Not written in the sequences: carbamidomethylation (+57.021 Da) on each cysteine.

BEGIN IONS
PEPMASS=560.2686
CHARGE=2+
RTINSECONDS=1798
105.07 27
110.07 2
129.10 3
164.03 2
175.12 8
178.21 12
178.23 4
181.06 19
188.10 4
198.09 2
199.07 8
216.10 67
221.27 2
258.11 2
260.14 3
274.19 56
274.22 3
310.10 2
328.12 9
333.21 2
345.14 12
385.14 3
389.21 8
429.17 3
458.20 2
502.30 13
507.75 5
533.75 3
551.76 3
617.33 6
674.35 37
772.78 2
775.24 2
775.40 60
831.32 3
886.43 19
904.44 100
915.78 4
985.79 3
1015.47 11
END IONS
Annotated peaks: 175.12 [y(1)], 274.19 [y(2)], 389.21 [y(3)], 502.30 [y(4)], 617.33 [y(5)], 674.35 [y(6)], 775.40 [y(7)], 904.44 [y(8)], 216.10 [b(2)], 345.14 [b(3)], 886.43 [y(8)-18], 1015.47 [y(9)-17], 507.75 [y(9)-18^2], 198.09 [b(2)-18], 199.07 [b(2)-17], 328.12 [b(3)-17], 188.10 [a(2)], 551.76 [precursor-17^2], 258.11 [internal QE]
Candidate: SQETGDLDVR - 0.99
Calculated monoisotopic mass: 1118.5204 Da
Precursor error: +2.0 ppm
Share of listed intensity explained: 80%
Bond coverage: 8 of 9
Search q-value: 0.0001
Species: Macaca mulatta
Precursor neutral mass: 1118.523 Da
Order not shown by the fragments: S1-Q2

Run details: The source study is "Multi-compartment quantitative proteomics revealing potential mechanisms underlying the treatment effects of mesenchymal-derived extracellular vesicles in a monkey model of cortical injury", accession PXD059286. The analysed material came from Macaca mulatta. Recorded for this sample: material: depleted plasma; health: cortical injury of primary motor cortex; time: 14 days after injury (before second infusion). Proteins were proteolysed with trypsin. MS2 spectra: HCD, acquired on Orbitrap Fusion Lumos.